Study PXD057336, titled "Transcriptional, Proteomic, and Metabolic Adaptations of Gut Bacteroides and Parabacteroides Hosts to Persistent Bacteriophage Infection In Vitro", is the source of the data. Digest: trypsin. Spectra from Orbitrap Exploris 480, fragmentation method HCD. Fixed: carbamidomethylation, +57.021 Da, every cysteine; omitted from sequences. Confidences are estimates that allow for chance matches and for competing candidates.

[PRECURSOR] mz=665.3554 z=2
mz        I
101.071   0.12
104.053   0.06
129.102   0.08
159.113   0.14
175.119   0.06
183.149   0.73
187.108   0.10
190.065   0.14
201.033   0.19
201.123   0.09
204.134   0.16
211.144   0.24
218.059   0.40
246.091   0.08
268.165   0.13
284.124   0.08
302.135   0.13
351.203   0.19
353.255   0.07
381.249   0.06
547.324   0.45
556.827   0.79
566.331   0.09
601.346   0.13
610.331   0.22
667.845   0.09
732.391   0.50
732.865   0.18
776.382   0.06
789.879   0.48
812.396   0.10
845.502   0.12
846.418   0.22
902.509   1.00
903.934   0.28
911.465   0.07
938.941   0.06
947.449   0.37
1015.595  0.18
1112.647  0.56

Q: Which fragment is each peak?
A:
mz,ion
204.134,y2
351.203,y3
547.324,y5
902.509,y9
1015.595,y10
1112.647,y11
556.827,y11²⁺
218.059,b2
129.102,y1-H2O
187.108,y2-NH3
190.065,a2
183.149,internal PI-CO
211.144,internal PI
268.165,internal PIG
381.249,internal PIGL
566.331,internal PIGLGQ
101.071,imm Q

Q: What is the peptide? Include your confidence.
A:
- GCPIGLGQPVFGK [near certain, 99%]

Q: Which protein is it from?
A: Chorismate synthase (aroC, Q8A602, Bacteroides thetaiotaomicron), residues 215 to 227; the same sequence is also encoded elsewhere (other genes: 2).

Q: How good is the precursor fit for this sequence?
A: The theoretical value, m/z 665.3528, yields a relative error of +3.9 ppm.

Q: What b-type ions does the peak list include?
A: b2.